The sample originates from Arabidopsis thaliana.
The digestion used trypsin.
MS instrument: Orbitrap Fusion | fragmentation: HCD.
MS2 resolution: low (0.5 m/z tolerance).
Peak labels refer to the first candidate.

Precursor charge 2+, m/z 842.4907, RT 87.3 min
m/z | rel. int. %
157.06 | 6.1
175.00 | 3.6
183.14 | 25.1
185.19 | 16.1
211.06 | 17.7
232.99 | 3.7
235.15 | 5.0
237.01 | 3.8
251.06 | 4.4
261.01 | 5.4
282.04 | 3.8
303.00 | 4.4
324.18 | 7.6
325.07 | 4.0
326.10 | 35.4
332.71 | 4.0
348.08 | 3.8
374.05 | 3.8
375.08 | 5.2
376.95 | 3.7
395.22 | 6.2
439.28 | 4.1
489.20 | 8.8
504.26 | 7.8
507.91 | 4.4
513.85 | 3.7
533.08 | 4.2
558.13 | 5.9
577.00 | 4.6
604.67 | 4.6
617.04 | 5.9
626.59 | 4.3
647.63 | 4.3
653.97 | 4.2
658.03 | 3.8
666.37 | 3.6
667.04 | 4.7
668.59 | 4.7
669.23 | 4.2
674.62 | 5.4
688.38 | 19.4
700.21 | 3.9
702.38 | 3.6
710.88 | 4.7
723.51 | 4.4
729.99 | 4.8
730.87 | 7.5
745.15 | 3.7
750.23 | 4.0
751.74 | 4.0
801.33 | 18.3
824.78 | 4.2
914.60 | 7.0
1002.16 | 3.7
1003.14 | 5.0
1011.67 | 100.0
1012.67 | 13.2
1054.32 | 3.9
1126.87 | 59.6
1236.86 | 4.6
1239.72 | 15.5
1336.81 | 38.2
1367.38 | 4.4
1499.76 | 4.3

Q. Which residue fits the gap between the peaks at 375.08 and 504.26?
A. Gap of 129.18 observed, consistent with residue mass 129.04 for glutamate (E).

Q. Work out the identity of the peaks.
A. y(1) = 175.00; b(2) = 185.19; b(3) = 348.08; y(3) = 375.08; y(4) = 504.26; b(5) = 558.13; y(6) = 688.38; y(7) = 801.33; y(8) = 914.60; y(9) = 1011.67; y(9) isotope = 1012.67; y(10) = 1126.87; y(11) = 1239.72; y(12) = 1336.81; y(13) = 1499.76

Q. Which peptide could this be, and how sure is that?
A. IAYPIDPILALEISR
Assignment confidence: confident

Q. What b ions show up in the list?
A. b2, b3 and b5.

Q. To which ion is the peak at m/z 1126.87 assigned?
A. The signal at m/z 1126.87 corresponds to y(10), namely the last 10 residues (DPILALEISR), charge 1+.

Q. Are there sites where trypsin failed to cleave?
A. No.

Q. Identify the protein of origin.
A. Probable UDP-N-acetylglucosamine--peptide N-acetylglucosaminyltransferase SEC (SEC, Q9M8Y0), residues 543 to 557; it is shared, with other genes numbering 3.